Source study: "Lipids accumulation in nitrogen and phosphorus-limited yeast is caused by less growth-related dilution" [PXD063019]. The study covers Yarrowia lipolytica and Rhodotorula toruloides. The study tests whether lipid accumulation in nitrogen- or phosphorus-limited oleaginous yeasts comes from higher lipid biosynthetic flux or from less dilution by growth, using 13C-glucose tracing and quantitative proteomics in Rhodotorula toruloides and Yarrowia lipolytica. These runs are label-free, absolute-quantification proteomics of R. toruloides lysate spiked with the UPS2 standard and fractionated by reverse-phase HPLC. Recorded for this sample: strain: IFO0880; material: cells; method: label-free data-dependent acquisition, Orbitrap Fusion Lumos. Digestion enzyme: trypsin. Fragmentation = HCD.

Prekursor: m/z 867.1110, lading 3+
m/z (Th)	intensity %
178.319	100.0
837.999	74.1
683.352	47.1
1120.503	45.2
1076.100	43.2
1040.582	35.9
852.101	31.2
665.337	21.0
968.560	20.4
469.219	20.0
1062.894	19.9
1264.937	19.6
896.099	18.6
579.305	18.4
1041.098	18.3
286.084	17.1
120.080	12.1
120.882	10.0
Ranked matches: {"C(+125.05)GYAGSNFPAHTFPSIIGRPILR": "weak, 60%"}
Neutral mass: 2598.311 Da
Peak labels:
y15++ 837.999
y17++ 968.560
y19++ 1040.582
y20++ 1076.100
b2 286.084
imm(F) 120.080